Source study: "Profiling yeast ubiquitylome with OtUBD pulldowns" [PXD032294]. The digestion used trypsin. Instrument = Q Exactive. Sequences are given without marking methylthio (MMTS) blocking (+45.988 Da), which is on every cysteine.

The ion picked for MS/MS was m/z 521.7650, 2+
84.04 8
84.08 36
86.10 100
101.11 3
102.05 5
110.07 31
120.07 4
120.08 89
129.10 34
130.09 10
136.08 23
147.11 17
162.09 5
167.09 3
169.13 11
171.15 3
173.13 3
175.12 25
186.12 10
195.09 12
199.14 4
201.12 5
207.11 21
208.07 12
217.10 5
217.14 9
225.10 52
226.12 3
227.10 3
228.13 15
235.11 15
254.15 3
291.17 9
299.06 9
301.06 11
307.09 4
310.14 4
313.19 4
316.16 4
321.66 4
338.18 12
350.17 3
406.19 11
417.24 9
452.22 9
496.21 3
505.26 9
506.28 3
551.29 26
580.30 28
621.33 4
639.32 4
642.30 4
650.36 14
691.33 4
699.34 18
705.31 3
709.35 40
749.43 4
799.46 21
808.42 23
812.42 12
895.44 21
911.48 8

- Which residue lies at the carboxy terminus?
  Arginine (R).

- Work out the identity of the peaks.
  175.12 = y1 +R | 417.24 = y3 +IE | 580.30 = y4 +Y | 709.35 = y5 +E | 808.42 = y6 +V | 895.44 = y7 +S | 235.11 = b2 +FS | 691.33 = y5-H2O | 217.10 = b2-H2O | 316.16 = b3-H2O | 207.11 = a2 | 406.19 = internal-EYI | 505.26 = internal-VEYI | 84.04 = Imm-E-H2O | 86.10 = Imm-L/I | 102.05 = Imm-E | 120.08 = Imm-F | 136.08 = Imm-Y

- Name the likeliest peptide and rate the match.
    FSVEYIER (secure)

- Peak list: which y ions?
  y1, y3, y4, y5, y6 and y7.

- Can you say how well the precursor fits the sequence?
  Expected m/z 521.7638; deviation +2.2 ppm.

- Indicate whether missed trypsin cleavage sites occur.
  Count: 0.

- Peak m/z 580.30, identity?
  The peak at m/z 580.30 comes from y4, that is, the last 4 residues (YIER), charge 1+.